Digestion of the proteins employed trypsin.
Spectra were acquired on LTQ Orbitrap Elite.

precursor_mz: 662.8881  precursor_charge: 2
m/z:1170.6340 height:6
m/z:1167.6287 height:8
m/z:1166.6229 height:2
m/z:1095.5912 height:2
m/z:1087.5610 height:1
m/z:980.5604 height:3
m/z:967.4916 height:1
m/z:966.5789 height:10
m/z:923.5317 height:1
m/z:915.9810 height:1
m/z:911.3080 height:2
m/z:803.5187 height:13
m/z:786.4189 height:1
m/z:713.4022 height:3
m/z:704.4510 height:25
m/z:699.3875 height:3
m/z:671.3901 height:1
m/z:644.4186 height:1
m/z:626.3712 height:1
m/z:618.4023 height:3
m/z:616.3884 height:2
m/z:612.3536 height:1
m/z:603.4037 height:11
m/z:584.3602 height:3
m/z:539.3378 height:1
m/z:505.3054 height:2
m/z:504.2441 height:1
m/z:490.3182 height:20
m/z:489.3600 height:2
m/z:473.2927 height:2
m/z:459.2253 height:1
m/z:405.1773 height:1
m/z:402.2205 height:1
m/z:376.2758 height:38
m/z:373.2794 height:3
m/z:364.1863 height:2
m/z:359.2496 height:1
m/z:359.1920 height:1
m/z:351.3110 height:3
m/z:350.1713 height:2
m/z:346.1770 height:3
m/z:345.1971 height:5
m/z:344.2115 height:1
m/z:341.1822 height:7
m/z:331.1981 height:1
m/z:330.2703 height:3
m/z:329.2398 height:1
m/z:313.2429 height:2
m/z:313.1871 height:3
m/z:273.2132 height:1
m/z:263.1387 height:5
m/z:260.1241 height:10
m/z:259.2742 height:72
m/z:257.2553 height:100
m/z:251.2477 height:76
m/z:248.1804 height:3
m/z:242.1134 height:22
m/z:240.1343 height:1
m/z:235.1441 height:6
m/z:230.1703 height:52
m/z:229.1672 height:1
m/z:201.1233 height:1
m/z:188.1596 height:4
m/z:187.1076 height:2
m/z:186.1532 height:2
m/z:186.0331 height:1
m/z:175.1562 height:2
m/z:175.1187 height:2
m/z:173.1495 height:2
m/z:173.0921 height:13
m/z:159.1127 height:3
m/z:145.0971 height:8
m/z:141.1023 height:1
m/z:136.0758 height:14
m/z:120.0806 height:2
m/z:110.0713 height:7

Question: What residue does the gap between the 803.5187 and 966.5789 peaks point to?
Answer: A difference of 163.0602 is observed; it matches tyrosine (Y), residue mass 163.0633.

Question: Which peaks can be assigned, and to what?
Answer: 376.2758 (y1 +K(tmt)), 490.3182 (y2 +N), 603.4037 (y3 +I), 704.4510 (y4 +T), 803.5187 (y5 +V), 966.5789 (y6 +Y), 173.0921 (b2 +TA), 260.1241 (b3 +S), 359.1920 (b4 +V), 359.2496 (y1-17), 473.2927 (y2-17), 242.1134 (b3-18), 341.1822 (b4-18), 504.2441 (b5-18), 145.0971 (a2), 331.1981 (a4), 346.1770 (int. YVT-18), 350.1713 (int. SVY), 364.1863 (int. YVT), 136.0758 (imm. Y), 230.1703 (whole tag)

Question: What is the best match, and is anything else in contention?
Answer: TASVYVTINK(tmt) - secure

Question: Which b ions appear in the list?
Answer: b2, b3 and b4.

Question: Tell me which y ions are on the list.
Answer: y1, y2, y3, y4, y5 and y6.

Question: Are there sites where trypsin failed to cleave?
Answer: No missed sites.

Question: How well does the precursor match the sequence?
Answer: Since the calculated m/z is 662.8873, the error works out to +1.2 ppm.